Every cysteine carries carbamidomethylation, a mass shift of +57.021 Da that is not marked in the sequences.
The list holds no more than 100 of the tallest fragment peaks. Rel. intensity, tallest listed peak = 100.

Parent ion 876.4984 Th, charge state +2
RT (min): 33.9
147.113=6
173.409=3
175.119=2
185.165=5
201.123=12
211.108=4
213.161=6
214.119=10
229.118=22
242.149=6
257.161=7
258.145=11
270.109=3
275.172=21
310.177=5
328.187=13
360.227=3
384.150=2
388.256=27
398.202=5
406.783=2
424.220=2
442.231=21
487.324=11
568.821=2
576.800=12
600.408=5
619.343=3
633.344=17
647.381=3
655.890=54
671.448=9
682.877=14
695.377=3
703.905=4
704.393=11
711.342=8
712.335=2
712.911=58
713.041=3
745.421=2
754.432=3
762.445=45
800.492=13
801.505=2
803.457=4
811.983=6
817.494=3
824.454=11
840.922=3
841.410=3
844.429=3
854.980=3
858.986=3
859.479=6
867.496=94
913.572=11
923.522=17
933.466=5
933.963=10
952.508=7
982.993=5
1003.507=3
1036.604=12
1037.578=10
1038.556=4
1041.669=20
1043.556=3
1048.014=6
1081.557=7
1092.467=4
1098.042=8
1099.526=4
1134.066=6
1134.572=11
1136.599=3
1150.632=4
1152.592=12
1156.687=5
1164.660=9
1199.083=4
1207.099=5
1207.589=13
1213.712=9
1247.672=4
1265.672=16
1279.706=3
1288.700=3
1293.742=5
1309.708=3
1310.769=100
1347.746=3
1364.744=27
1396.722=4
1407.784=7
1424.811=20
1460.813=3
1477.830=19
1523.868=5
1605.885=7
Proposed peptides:
- EVVNPGDKIEALVLQK (near certain)
Modified residues: none | Molecular formula: C78H134N20O25 | Monoisotopic mass: 1750.9829 Da | Precursor error: -0.4 ppm | Explained intensity: 80% | Taxon: Ferrimicrobium acidiphilum | Measured neutral mass: 1750.982 Da | Peptide ends: one end was not made by the enzyme
Interpreted peaks:
147.113 y1
275.172 y2
388.256 y3
487.324 y4
600.408 y5
671.448 y6
800.492 y7
913.572 y8
1041.669 y9
1156.687 y10
1213.712 y11
1310.769 y12
655.890 y12(2+)
1424.811 y13
712.911 y13(2+)
1523.868 y14
762.445 y14(2+)
811.983 y15(2+)
229.118 b2
328.187 b3
442.231 b4
711.342 b7
952.508 b9
1081.557 b10
1152.592 b11
576.800 b11(2+)
1265.672 b12
633.344 b12(2+)
1364.744 b13
682.877 b13(2+)
1477.830 b14
1605.885 b15
803.457 b15(2+)
257.161 y2-18
258.145 y2-17
1293.742 y12-17
647.381 y12-17(2+)
1407.784 y13-17
703.905 y13-18(2+)
704.393 y13-17(2+)
211.108 b2-18
310.177 b3-18
424.220 b4-18
1134.572 b11-18
1247.672 b12-18
1460.813 b14-17
201.123 a2
867.496 precursor-18(2+)
185.165 int LV-28
213.161 int LV
214.119 int VN
242.149 int LQ
270.109 int PGD
384.150 int NPGD
398.202 int PGDK

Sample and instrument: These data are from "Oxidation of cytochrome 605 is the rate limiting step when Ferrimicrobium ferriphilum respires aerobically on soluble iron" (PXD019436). Origin (species): Ferrimicrobium acidiphilum DSM 19497. Conditions of this sample: strain: DSM 19497; material: cells. The protease used was trypsin. MS/MS on Orbitrap Fusion, fragmentation by HCD.